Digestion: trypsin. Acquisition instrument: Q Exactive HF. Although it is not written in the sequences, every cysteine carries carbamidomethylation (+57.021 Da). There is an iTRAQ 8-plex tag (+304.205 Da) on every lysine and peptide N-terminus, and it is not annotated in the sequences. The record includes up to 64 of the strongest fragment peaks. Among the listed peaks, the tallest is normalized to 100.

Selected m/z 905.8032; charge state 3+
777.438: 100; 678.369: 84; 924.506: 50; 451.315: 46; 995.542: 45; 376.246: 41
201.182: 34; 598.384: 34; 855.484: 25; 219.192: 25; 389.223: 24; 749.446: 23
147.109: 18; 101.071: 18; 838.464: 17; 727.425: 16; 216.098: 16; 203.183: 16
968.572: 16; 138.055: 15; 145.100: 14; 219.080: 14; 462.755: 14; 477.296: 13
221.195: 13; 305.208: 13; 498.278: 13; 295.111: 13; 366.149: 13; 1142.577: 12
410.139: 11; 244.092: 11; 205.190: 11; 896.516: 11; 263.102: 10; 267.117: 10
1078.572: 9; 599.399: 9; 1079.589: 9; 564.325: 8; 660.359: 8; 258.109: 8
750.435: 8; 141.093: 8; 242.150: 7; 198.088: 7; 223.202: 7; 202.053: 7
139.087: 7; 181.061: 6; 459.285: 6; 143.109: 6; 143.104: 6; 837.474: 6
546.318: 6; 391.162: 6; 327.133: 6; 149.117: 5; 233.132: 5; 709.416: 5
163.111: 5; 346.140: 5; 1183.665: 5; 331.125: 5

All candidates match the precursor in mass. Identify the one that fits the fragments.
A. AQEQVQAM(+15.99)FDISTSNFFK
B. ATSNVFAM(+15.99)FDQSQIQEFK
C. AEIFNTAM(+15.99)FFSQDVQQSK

Option B: ATSNVFAM(+15.99)FDQSQIQEFK.

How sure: near certain, 99%
Fragment annotation: 451.32 (y1), 598.38 (y2), 727.43 (y3), 855.48 (y4), 968.57 (y5), 1183.67 (y7), 376.25 (b1), 477.30 (b2), 564.33 (b3), 678.37 (b4), 777.44 (b5), 924.51 (b6), 995.54 (b7), 1142.58 (b8), 709.42 (y3-H2O), 837.47 (y4-H2O), 838.46 (y4-NH3), 1079.59 (y6-NH3), 459.29 (b2-H2O), 546.32 (b3-H2O), 660.36 (b4-H2O), 1078.57 (b8-CH4SO), 749.45 (a5), 896.52 (a6), 198.09 (internal QS-H2O), 216.10 (internal QS), 219.08 (internal AM(+15.99)), 242.15 (internal QI), 244.09 (internal DQ), 258.11 (internal QE), 263.10 (internal FD), 267.12 (internal M(+15.99)F-CO), 295.11 (internal M(+15.99)F), 331.13 (internal DQS), 366.15 (internal FAM(+15.99)), 391.16 (internal FDQ), 410.14 (internal M(+15.99)FD), 101.07 (Q immonium)